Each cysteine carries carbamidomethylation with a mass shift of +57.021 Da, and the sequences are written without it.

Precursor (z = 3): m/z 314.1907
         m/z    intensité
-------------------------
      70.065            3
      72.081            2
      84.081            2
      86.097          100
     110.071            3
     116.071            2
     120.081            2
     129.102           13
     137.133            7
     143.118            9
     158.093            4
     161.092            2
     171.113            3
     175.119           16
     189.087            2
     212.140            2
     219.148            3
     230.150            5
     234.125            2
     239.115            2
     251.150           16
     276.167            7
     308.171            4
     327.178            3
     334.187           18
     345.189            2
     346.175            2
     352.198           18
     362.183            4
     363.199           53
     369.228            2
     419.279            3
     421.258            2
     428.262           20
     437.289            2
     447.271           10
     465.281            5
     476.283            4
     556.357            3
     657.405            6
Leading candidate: LHTIISTR (prob. 99%)
Modifications: none
Chemical formula: C41H73N13O12
Bond coverage: 6 of 7
Peak identities: 86.10 -> immonium L/I | 363.20 -> y(3) | 352.20 -> b(3) | 334.19 -> b(3)-H2O | 175.12 -> y(1) | 251.15 -> b(2) | 447.27 -> b(4)-H2O | 276.17 -> y(2) | 465.28 -> b(4) | 476.28 -> y(4) | 158.09 -> y(1)-NH3 | 110.07 -> immonium H | 189.09 -> internal ST | 239.12 -> internal HT | 437.29 -> a(4) | 161.09 -> internal ST-CO | 345.19 -> y(3)-H2O | 346.18 -> y(3)-NH3

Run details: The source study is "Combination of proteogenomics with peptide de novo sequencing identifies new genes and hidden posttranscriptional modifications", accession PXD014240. Sample from Sordaria macrospora. Conditions of this sample: strain: R19027 (wild type); genotype: wild type; genome: PRJNA391581; material: mycelium; time: 7 days; medium: BMM liquid medium; method: trypsin digestion, pH 8. Protease: trypsin.